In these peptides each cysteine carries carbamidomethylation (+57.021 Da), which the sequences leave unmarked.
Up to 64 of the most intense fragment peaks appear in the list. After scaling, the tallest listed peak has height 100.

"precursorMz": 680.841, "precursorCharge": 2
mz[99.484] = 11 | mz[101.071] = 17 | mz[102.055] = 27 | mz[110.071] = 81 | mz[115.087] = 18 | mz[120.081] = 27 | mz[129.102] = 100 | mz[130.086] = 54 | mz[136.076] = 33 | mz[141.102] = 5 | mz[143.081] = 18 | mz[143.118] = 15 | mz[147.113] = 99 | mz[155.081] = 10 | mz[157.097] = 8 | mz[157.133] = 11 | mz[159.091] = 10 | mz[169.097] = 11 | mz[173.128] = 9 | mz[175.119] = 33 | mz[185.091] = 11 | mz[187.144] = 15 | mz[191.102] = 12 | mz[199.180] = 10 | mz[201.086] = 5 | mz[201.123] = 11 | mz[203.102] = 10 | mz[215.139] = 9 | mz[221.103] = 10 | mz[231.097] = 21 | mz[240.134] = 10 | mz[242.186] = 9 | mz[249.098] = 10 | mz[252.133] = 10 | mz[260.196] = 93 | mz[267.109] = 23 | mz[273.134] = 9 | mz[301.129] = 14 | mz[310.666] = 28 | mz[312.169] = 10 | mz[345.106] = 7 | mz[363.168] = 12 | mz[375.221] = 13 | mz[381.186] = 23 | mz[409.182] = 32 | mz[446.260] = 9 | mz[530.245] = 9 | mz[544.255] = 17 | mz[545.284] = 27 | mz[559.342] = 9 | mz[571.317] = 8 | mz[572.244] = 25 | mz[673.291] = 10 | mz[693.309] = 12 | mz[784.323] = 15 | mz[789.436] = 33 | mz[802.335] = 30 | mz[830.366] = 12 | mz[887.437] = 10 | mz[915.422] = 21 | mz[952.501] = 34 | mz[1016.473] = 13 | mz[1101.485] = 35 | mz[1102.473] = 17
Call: AAEHYTEIADIK 0.99
Formula: C60H93N15O21
Calculated monoisotopic mass: 1359.6670 Da
Share of listed intensity explained: 70%
Species: Phaeodactylum tricornutum
Residues the ladder does not order: none
Marked peaks: 102.06: imm(E) | 110.07: imm(H) | 115.09: a2 | 129.10: y1-H2O | 130.09: y1-NH3 | 136.08: imm(Y) | 143.08: b2 | 147.11: y1 | 201.09: int AE | 203.10: int TE-CO | 231.10: int TE | 242.19: y2-H2O | 249.10: int EH-H2O | 260.20: y2 | 267.11: int EH | 273.13: int HY-CO | 301.13: int HY | 375.22: y3 | 381.19: a4 | 409.18: b4 | 446.26: y4 | 544.26: a5 | 545.28: y9++ | 559.34: y5 | 572.24: b5 | 673.29: b6 | 784.32: b7-H2O | 789.44: y7 | 802.34: b7 | 915.42: b8 | 952.50: y8 | 1101.49: b10

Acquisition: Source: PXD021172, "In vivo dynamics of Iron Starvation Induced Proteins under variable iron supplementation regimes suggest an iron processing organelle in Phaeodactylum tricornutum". The sample under study is from Phaeodactylum tricornutum. The enzyme used for digestion was trypsin. Mass spectrometer: Q Exactive Plus.